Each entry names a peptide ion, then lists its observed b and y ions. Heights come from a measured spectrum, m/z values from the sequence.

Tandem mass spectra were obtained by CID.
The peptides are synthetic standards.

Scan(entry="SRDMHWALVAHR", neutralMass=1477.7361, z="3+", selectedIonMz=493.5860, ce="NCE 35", data=[(175.1190, 19, "y1"), (241.6453, 4, "y4^2"), (244.1404, 3, "b2"), (245.6076, 3, "b4^2"), (298.1874, 4, "y5^2"), (312.1779, 9, "y2"), (314.1370, 14, "b5^2"), (333.7059, 3, "y6^2"), (359.1674, 22, "b3"), (383.2150, 25, "y3"), (407.1767, 53, "b6^2"), (426.7456, 22, "y7^2"), (442.6952, 100, "b7^2"), (482.2834, 47, "y4"), (499.2373, 24, "b8^2"), (548.7715, 8, "b9^2"), (560.7953, 18, "y9^2"), (584.2900, 9, "b10^2"), (595.3674, 52, "y5"), (618.3088, 14, "y10^2"), (627.2668, 47, "b5"), (652.8195, 10, "b11^2"), (666.4045, 44, "y6"), (696.3593, 1, "y11^2"), (813.3461, 4, "b6"), (852.4839, 9, "y7"), (884.3832, 4, "b7"), (1167.5728, 3, "b10")])

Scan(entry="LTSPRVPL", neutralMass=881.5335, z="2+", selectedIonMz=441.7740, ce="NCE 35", data=[(215.1390, 38, "b2"), (229.1547, 13, "y2"), (302.1711, 3, "b3"), (328.2231, 23, "y3"), (334.7081, 23, "y6^2"), (376.2267, 6, "b7^2"), (385.2320, 7, "y7^2"), (399.2238, 4, "b4"), (555.3250, 3, "b5"), (581.3770, 30, "y5"), (654.3933, 12, "b6"), (668.4090, 100, "y6"), (769.4567, 6, "y7")])

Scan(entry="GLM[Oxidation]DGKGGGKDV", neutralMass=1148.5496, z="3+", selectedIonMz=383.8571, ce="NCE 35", data=[(171.1128, 21, "b2"), (266.6399, 3, "y6^2"), (309.6494, 3, "b6^2"), (318.1482, 3, "b3"), (359.1981, 33, "y8^2"), (416.7116, 38, "y9^2"), (418.2296, 2, "y4"), (433.1751, 10, "b4"), (459.2291, 3, "b10^2"), (490.1966, 100, "b5"), (532.2725, 5, "y6")])

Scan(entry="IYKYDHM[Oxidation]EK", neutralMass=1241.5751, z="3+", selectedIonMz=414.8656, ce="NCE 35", data=[(147.1128, 3, "y1"), (276.1554, 2, "y2"), (277.1547, 6, "b2"), (280.6285, 8, "y4^2"), (338.1420, 2, "y5^2"), (342.1736, 3, "b5^2"), (405.2496, 9, "b3"), (423.1908, 4, "y3"), (484.2207, 36, "b7^2"), (548.7421, 14, "b8^2"), (560.2497, 5, "y4"), (565.2527, 100, "y8^2"), (568.3130, 2, "b4"), (675.2767, 2, "y5"), (683.3399, 3, "b5"), (820.3988, 2, "b6"), (838.3400, 6, "y6")])

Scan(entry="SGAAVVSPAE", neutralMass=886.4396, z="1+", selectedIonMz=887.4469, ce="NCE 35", data=[(287.1350, 3, "b4"), (316.1503, 19, "y3"), (386.2034, 16, "b5"), (403.1823, 55, "y4"), (485.2718, 29, "b6"), (502.2508, 22, "y5"), (572.3038, 100, "b7"), (601.3192, 9, "y6"), (669.3566, 12, "b8"), (672.3563, 6, "y7"), (740.3937, 76, "b9"), (743.3934, 2, "y8"), (800.4149, 3, "y9")])

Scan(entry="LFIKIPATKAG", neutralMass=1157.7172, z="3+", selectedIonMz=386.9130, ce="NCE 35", data=[(261.1598, 18, "b2"), (272.6581, 19, "y6^2"), (308.2151, 1, "b5^2"), (329.2001, 1, "y7^2"), (356.7415, 2, "b6^2"), (374.2438, 1, "b3"), (376.2191, 3, "y4"), (393.2476, 2, "y8^2"), (447.2562, 2, "y5"), (449.7896, 100, "y9^2"), (502.3388, 3, "b4"), (523.3239, 27, "y10^2"), (544.3090, 13, "y6"), (615.4229, 5, "b5"), (657.3930, 5, "y7")])

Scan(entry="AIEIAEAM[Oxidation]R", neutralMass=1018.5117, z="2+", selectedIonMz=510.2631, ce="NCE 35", data=[(175.1190, 6, "y1"), (185.1284, 32, "b2"), (297.1392, 6, "y5^2"), (314.1711, 44, "b3"), (322.1544, 14, "y2"), (353.6812, 1, "y6^2"), (393.1915, 36, "y3"), (418.2025, 49, "y7^2"), (427.2551, 51, "b4"), (474.7446, 14, "y8^2"), (498.2922, 61, "b5"), (522.2341, 57, "y4"), (593.2712, 100, "y5"), (627.3348, 17, "b6"), (698.3719, 17, "b7"), (706.3552, 61, "y6"), (835.3978, 81, "y7"), (845.4073, 10, "b8")])

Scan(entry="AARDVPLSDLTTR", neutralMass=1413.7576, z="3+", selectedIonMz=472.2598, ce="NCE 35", data=[(175.1190, 4, "y1"), (245.6528, 5, "y4^2"), (257.1426, 3, "b5^2"), (276.1666, 20, "y2"), (299.1826, 1, "b3"), (303.1663, 3, "y5^2"), (305.6690, 40, "b6^2"), (346.6823, 30, "y6^2"), (362.2110, 74, "b7^2"), (377.2143, 100, "y3"), (405.7271, 53, "b8^2"), (414.2096, 5, "b4"), (451.7507, 30, "y8^2"), (463.2405, 45, "b9^2"), (490.2984, 35, "y4"), (501.2849, 2, "y9^2"), (513.2780, 40, "b5"), (519.7825, 62, "b10^2"), (570.3064, 14, "b11^2"), (605.3253, 41, "y5"), (620.8303, 3, "b12^2"), (636.8489, 3, "y11^2"), (692.3574, 60, "y6"), (723.4148, 33, "b7"), (805.4414, 5, "y7"), (810.4468, 5, "b8"), (902.4942, 1, "y8"), (925.4738, 13, "b9")])

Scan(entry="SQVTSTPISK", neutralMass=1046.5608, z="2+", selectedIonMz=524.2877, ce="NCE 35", data=[(216.0979, 60, "b2"), (234.1448, 2, "y2"), (315.1663, 34, "b3"), (416.2140, 13, "b4"), (416.7424, 3, "y8^2"), (444.2816, 14, "y4"), (480.7717, 1, "y9^2"), (503.2460, 4, "b5"), (545.3293, 11, "y5"), (604.2937, 5, "b6"), (632.3614, 24, "y6"), (733.4091, 89, "y7"), (814.4305, 4, "b8"), (832.4775, 100, "y8"), (901.4625, 2, "b9")])

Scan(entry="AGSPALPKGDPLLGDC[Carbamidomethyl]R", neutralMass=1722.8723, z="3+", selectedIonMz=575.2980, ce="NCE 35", data=[(310.6447, 12, "y5^2"), (335.1496, 24, "y2"), (415.7131, 18, "y7^2"), (450.1765, 6, "y3"), (497.2718, 18, "b6"), (501.7373, 18, "y9^2"), (507.1980, 94, "y4"), (552.8060, 18, "b12^2"), (565.7848, 24, "y10^2"), (609.3481, 65, "b13^2"), (614.3112, 29, "y11^2"), (620.2820, 41, "y5"), (637.8588, 6, "b14^2"), (670.8532, 35, "y12^2"), (695.3723, 12, "b15^2"), (706.3718, 29, "y13^2"), (754.8981, 100, "y14^2"), (798.4141, 6, "y15^2"), (830.4189, 12, "y7"), (894.4680, 6, "b10")])

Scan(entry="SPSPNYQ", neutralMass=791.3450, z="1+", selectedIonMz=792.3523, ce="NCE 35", data=[(310.1397, 14, "y2"), (424.1827, 3, "y3"), (483.2198, 7, "b5"), (521.2354, 100, "y4"), (608.2675, 45, "y5"), (646.2831, 64, "b6"), (705.3203, 4, "y6")])